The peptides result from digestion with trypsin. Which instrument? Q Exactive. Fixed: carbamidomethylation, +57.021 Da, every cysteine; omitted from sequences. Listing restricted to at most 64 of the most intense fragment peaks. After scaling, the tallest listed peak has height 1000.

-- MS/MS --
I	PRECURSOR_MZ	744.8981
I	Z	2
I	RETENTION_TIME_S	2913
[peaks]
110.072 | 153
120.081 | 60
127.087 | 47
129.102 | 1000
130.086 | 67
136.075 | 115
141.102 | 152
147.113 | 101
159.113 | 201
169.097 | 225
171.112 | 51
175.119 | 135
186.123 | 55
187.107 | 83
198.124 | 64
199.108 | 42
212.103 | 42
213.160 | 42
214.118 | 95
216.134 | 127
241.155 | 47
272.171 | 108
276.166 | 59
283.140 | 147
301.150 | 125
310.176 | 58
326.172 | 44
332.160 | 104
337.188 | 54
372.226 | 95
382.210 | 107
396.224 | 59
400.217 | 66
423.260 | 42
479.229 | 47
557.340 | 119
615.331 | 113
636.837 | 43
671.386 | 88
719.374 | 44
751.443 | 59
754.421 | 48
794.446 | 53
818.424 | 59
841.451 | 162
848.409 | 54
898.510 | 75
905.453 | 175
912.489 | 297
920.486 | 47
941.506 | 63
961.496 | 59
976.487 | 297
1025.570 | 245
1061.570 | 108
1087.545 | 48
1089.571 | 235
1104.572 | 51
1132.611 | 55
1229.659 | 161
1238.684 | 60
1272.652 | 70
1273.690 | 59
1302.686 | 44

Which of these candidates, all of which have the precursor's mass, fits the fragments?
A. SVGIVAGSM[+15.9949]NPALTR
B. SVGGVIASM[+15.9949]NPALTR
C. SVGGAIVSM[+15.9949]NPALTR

Which one? B, SVGGVIASM[+15.9949]NPALTR. Matched b and y ion counts: 8 for A, 11 for B and 9 for C.

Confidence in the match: confident, 99%
Annotated peaks: 159.113 is a2 | 169.097 is b2-H2O | 175.119 is y1 | 187.107 is b2 | 214.118 is int(VGG) | 216.134 is a3 | 276.166 is y2 | 283.140 is b4-H2O | 301.150 is b4 | 372.226 is y3-NH3 | 382.210 is b5-H2O | 396.224 is int(NPAL) | 400.217 is b5 | 557.340 is y5 | 671.386 is y6 | 754.421 is y7-CH4SO | 841.451 is y8-CH4SO | 905.453 is y8 | 912.489 is y9-CH4SO | 976.487 is y9 | 1025.570 is y10-CH4SO | 1089.571 is y10 | 1238.684 is y13-CH4SO | 1302.686 is y13